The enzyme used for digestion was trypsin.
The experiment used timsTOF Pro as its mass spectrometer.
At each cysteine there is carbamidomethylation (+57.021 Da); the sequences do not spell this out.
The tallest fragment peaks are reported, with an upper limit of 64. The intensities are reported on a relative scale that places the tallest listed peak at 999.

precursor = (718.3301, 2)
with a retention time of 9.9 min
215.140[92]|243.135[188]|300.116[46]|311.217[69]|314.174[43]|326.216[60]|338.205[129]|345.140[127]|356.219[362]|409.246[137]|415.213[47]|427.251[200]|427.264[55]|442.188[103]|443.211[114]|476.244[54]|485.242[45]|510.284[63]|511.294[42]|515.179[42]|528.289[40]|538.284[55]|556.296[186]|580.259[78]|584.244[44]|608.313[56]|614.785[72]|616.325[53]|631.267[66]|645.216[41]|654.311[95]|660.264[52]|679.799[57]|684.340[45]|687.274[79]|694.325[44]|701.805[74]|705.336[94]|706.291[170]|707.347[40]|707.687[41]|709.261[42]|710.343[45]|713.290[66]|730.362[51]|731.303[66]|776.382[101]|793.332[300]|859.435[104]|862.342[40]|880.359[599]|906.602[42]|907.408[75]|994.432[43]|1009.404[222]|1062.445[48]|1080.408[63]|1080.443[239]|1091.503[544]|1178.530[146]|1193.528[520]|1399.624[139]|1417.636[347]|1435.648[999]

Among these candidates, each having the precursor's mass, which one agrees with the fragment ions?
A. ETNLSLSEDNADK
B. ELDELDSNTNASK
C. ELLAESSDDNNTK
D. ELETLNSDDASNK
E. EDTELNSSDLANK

Selected: C, ELLAESSDDNNTK. Ion matches (b and y): 2 for A, 2 for B, 12 for C, 2 for D and 0 for E.

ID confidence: firm
What each peak is: 476.244 is y4+ | 706.291 is y6+ | 793.332 is y7+ | 880.359 is y8+ | 1009.404 is y9+ | 1080.443 is y10+ | 1193.528 is y11+ | 243.135 is b2+ | 356.219 is b3+ | 427.251 is b4+ | 556.296 is b5+ | 730.362 is b7+ | 345.140 is y6-NH3++ | 862.342 is y8-H2O+ | 1062.445 is y10-H2O+ | 338.205 is b3-H2O+ | 409.246 is b4-H2O+ | 538.284 is b5-H2O+ | 215.140 is a2+ | 1435.648 is parent+